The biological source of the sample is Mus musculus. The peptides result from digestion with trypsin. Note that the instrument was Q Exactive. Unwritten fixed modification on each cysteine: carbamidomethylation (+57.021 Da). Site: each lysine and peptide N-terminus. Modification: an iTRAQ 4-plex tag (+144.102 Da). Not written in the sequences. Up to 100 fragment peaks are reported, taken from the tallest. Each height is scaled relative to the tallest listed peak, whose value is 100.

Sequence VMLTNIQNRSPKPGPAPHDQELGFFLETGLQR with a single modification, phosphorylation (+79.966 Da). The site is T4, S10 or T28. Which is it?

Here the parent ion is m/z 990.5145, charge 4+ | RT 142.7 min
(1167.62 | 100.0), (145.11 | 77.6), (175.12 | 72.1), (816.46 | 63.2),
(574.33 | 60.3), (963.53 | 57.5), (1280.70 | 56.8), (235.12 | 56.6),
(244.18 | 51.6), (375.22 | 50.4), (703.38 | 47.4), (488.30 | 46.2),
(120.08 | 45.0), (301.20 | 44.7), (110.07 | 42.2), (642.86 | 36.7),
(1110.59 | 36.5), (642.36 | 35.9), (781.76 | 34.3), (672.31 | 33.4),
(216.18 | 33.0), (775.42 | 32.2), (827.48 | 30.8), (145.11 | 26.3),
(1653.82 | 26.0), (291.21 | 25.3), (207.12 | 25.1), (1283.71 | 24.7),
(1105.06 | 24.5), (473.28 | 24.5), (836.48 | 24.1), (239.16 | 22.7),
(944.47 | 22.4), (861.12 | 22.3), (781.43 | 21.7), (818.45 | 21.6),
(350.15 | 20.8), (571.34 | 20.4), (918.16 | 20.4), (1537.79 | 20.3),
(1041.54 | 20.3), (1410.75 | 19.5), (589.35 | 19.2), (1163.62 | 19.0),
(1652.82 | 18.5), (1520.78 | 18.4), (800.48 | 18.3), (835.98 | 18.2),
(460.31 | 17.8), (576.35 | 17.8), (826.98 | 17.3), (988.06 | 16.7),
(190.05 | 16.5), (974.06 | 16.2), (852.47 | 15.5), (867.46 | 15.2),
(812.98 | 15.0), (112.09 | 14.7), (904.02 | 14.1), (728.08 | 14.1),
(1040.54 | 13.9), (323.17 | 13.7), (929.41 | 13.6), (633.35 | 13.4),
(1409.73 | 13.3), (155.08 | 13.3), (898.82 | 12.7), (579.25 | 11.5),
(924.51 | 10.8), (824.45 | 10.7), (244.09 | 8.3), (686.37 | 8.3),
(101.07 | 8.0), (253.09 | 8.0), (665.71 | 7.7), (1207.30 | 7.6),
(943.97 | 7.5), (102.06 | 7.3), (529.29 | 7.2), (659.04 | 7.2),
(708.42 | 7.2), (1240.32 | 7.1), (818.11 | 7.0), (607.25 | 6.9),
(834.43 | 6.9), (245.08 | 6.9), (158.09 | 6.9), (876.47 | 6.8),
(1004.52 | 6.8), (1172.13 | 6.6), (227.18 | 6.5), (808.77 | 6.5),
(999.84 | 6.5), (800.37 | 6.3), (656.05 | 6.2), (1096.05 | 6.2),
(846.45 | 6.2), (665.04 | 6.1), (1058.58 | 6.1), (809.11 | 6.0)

So it is S10: VMLTNIQNRS(ph)PKPGPAPHDQELGFFLETGLQR. Evidence: b4 at 589.35 and b8 at 1058.58. Fits S10. Does not fit T4. Compatible with y5 at 574.33, y8 at 963.53 and y10 at 1167.62: S10. Not compatible: T28.

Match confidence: 98%
Interpreted peaks: y10 at 1167.62, tag ion at 145.11, y1 at 175.12, y5 at 574.33, y8 at 963.53, y11 at 1280.70, int. PH at 235.12, b1 at 244.18, b2 at 375.22, y6 at 703.38, b3 at 488.30, imm(F) at 120.08, imm(H) at 110.07, b10-98^2 isotope at 642.86, y9 at 1110.59, b10-98^2 at 642.36, a1 at 216.18, b12-98^2 isotope at 827.48, y14 isotope at 1653.82, int. PH-28 at 207.12, b10-98 at 1283.71, y20^2 at 1105.06, y4 at 473.28, int. PHD at 350.15, b4-18 at 571.34, y13 at 1537.79, b8-17 at 1041.54, y12 isotope at 1410.75, b4 at 589.35, y14 at 1652.82, y13-17 at 1520.78, a3 at 460.31, b12-98^2 at 826.98, b16-98^2 at 988.06, b12-17^2 at 867.46, imm(R-17) at 112.09, b14-98^2 at 904.02, int. PGPA at 323.17, y12 at 1409.73, int. PG at 155.08, b13^2 at 924.51, int. DQ at 244.09, b5-17 at 686.37, imm(Q) at 101.07, int. HD at 253.09, y16^2 at 943.97, imm(E) at 102.06, int. PHDQE at 607.25, y1-17 at 158.09, y20-18^2 at 1096.05, b8 at 1058.58